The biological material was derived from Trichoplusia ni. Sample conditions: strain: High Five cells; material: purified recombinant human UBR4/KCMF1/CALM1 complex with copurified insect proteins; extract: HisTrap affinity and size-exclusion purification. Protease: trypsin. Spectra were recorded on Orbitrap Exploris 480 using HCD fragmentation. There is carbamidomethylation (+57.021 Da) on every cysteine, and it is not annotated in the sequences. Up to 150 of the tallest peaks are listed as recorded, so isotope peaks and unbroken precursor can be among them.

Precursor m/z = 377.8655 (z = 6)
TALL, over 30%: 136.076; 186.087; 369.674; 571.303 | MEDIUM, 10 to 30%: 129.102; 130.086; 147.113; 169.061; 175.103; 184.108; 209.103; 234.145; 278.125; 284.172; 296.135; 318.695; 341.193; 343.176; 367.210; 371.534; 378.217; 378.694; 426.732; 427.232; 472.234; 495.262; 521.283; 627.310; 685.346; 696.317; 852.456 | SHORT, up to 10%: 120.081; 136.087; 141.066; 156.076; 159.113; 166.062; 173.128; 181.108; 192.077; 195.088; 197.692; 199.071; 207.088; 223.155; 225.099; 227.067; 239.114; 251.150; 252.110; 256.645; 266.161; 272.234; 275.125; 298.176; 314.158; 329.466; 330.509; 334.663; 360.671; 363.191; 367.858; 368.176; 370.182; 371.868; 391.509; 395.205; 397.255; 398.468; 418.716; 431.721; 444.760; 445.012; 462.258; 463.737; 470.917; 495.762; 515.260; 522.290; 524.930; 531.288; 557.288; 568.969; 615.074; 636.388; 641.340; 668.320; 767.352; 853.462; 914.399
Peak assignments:
mz,ion
147.113,y1 +K
636.388,y5
318.695,y5 2+
852.456,y7 +SE
426.732,y7 2+
495.262,y8 2+ +H
330.509,y8 3+
568.969,y14 3+
209.103,b2 +AH
296.135,b3 +S
395.205,b4 +V
129.102,y1-H2O
130.086,y1-NH3
278.125,b3-H2O
181.108,a2
367.210,a4
136.076,imm. Y
427.232,y7 2+ isotope
495.762,y8 2+ isotope
853.462,y7 isotope
Rank 1: AHSVYNHHLLTHSEVRAYK (prob. 0.90)
Modifications: none | Chemical formula: C101H152N32O28 | Monoisotopic mass: 2261.1454 Da | Precursor error: +1.7 ppm | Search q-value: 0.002 | Protein match: Zinc finger protein 184-like isoform X1 (LOC113505628, A0A7E5WUK3) | Taxon: Trichoplusia ni | Neutral mass: 2261.149 Da | Order taken from the database: A1-H2, N6-T11, S13-E14, V15-Y18